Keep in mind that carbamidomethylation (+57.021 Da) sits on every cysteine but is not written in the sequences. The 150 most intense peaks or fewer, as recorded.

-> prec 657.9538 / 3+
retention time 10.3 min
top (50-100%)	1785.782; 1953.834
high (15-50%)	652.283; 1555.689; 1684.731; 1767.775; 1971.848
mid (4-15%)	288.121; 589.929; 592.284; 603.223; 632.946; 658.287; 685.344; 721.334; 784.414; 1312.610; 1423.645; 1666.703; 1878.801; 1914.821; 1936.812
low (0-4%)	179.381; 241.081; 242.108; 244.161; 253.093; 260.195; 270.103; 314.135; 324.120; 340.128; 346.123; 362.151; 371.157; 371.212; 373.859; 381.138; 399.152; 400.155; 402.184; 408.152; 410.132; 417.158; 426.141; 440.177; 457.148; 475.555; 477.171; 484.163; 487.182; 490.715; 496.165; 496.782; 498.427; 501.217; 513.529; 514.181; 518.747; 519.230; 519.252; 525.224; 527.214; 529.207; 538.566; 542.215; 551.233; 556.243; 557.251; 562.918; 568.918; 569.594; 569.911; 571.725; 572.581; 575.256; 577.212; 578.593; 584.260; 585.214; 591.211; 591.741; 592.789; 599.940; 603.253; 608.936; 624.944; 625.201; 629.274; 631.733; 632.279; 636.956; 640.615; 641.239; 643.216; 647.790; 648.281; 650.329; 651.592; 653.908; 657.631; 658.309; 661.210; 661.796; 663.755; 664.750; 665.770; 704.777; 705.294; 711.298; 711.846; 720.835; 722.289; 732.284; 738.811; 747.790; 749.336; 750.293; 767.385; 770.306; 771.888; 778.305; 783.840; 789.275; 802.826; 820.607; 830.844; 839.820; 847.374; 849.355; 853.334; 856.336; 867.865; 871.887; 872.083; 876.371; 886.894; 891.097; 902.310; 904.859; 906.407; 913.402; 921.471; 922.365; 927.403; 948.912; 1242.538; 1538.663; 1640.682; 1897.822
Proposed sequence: GETEDQEFDHVHCQLK
Probability: 0.99
Modified residues: only the fixed ones
Theoretical neutral mass: 1970.8429 Da
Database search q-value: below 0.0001
From protein: Respiratory growth induced protein 2 (RGI2, P40188)
Position in protein: 39-54
Taxon: Saccharomyces cerevisiae
Precursor neutral mass: 1970.840 Da
Stretches of unproven order: H12-Q14, L15-K16
Fragment ions: y2 = 260.195, y5 = 685.344, y6 = 784.414, y7 = 921.471, y8++ = 518.747, y9++ = 592.284, y10 = 1312.610, y11++ = 720.835, y12 = 1555.689, y13 = 1684.731, y14 = 1785.782, y15 = 1914.821, b3 = 288.121, b4 = 417.158, y6-NH3 = 767.385, y11-NH3 = 1423.645, y12-NH3 = 1538.663, y13-H2O = 1666.703, y14-H2O = 1767.775, y15-H2O++ = 948.912, b3-H2O = 270.103, b4-H2O = 399.152, b5-H2O = 514.181, b6-NH3 = 643.216, b15-NH3++ = 904.859, parent-NH3+++ = 652.283, parent = 1971.848, internal DH = 253.093, internal TED = 346.123, internal VHCQ = 525.224, y9++ M+1 = 592.789

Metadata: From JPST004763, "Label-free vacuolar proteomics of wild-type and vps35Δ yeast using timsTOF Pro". Taxon: Saccharomyces cerevisiae. Sample conditions: strain: BY4741; material: isolated vacuoles; genotype: vps35 deletion; time: stationary phase. Protease used: trypsin. For these measurements the instrument was timsTOF Pro.